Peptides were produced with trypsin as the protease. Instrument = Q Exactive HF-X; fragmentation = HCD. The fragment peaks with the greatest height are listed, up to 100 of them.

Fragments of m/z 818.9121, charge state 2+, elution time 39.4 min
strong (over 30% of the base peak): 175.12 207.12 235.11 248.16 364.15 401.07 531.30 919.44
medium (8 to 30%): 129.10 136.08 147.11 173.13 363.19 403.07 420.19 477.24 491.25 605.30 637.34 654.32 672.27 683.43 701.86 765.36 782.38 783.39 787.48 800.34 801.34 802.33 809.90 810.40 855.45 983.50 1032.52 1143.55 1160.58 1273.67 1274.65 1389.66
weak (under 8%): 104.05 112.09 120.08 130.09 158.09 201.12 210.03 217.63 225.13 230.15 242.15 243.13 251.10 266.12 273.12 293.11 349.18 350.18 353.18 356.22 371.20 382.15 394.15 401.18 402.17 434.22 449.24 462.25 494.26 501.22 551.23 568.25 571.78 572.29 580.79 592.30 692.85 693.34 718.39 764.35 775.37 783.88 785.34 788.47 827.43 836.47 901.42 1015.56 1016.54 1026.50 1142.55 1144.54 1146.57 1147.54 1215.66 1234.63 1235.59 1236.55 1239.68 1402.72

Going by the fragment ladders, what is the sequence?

In neutral form, the 2+ precursor at m/z 818.9121 has a mass of 1635.810 Da.

Start at 19.018 (water plus a proton) and follow the y series from the C-terminus:
y1 147.11: +128.09 = K
y2 248.16: +101.05 = T
y3 363.19: +115.03 = D
y ion 491.25: +128.06 = a mass that would fit Q, or A + G
y ion 654.32: +163.07 = Y
y ion 782.38: +128.06 = Q
y ion 919.44: +137.06 = H
y ion 1032.52: +113.08 = L/I
y ion 1160.58: +128.06 = Q
y ion 1273.67: +113.09 = L/I
y ion 1402.72: +129.05 = E
From the last y ion to the whole peptide (MH+): 234.10 = a mass that would fit A + Y, or F + S, or H + P

b ladder (N-terminus first), start = proton (1.007):
b2 235.11: +234.10 = a mass that would fit A + Y, or F + S, or H + P
b3 364.15: +129.04 = E
b4 477.24: +113.09 = L/I
b5 605.30: +128.06 = Q
b6 718.39: +113.09 = L/I
b7 855.45: +137.06 = H
b8 983.50: +128.05 = Q
b9 1146.57: +163.07 = Y
b ion 1389.66: +243.09 = a mass that would fit D + Q, or E + N, or G + W
The whole peptide (MH+ - H2O) lies 229.15 above the last b ion, matching a mass that would fit K + T

Sequence with mass gaps: (234.10 Da)ELQLHQY(128.06 Da)DTK. Read L as L or I.

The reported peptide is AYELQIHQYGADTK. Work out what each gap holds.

AY accounts for the 234.10 gap (calc. 234.100).
GA accounts for the 128.06 gap (calc. 128.059).
The peptide's calculated mass is 1635.789 Da.

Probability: 99%
Peak identities:
m/z 129.10: y1-H2O
m/z 130.09: y1-NH3
m/z 136.08: imm Y
m/z 147.11: y1
m/z 207.12: a2
m/z 225.13: internal EL-H2O
m/z 230.15: y2-H2O
m/z 235.11: b2
m/z 242.15: internal LQ
m/z 243.13: internal EL
m/z 248.16: y2
m/z 293.11: internal YE
m/z 363.19: y3
m/z 364.15: b3
m/z 371.20: internal ELQ
m/z 420.19: internal QYGA
m/z 477.24: b4
m/z 491.25: y5
m/z 571.78: y10-H2O++
m/z 572.29: y10-NH3++
m/z 605.30: b5
m/z 637.34: y11++
m/z 654.32: y6
m/z 701.86: y12++
m/z 718.39: b6
m/z 765.36: y7-NH3
m/z 782.38: y7
m/z 783.39: y13++
m/z 809.90: parent-H2O++
m/z 810.40: parent-NH3++
m/z 855.45: b7
m/z 919.44: y8
m/z 983.50: b8
m/z 1032.52: y9
m/z 1143.55: y10-NH3
m/z 1146.57: b9
m/z 1160.58: y10
m/z 1273.67: y11
m/z 1389.66: b12
m/z 1402.72: y12